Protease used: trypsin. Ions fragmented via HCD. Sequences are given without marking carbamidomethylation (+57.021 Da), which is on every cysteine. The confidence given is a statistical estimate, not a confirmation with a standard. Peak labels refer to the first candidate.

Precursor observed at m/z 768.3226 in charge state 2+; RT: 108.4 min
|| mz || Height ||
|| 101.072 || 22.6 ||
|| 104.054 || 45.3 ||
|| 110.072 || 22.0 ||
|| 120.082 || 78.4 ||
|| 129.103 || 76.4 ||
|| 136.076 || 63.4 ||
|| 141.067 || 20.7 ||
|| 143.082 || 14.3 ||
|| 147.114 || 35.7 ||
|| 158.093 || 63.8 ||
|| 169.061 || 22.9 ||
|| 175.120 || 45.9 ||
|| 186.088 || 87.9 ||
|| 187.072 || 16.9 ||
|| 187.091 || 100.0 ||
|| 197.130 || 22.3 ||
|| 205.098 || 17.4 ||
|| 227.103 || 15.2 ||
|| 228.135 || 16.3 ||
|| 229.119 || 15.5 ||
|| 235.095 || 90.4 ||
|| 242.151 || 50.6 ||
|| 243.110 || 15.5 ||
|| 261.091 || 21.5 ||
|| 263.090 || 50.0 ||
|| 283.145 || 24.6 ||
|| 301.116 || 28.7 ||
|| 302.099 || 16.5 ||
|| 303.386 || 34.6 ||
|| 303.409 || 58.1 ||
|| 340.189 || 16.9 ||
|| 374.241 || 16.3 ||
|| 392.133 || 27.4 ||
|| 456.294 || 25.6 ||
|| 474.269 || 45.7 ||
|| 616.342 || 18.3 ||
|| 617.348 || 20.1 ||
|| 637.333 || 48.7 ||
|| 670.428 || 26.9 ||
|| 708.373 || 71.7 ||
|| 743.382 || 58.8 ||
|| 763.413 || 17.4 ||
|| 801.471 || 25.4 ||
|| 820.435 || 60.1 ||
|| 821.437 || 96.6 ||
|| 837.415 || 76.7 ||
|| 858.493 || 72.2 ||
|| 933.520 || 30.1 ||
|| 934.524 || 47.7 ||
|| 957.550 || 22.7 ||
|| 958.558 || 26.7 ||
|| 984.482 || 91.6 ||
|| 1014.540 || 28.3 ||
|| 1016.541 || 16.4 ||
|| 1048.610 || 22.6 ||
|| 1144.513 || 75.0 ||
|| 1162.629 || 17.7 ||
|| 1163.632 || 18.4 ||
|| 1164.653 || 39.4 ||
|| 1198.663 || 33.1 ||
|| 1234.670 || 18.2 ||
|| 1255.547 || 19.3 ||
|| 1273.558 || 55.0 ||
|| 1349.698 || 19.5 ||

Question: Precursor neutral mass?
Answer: Take the m/z, subtract 1.00728, multiply what remains by 2, and you get 1534.631 Da.

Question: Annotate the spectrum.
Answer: {"984.482": "y8", "235.095": "a2", "120.082": "imm F", "837.415": "y7", "1144.513": "y9", "708.373": "y6", "158.093": "y1-NH3", "136.076": "imm Y", "1273.558": "y10", "263.090": "b2", "637.333": "y5", "175.120": "y1", "474.269": "y4", "104.054": "imm M", "392.133": "b3", "1255.547": "y10-H2O"}

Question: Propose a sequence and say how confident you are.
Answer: MMECFEAYGLER
Confidence in the match: 99%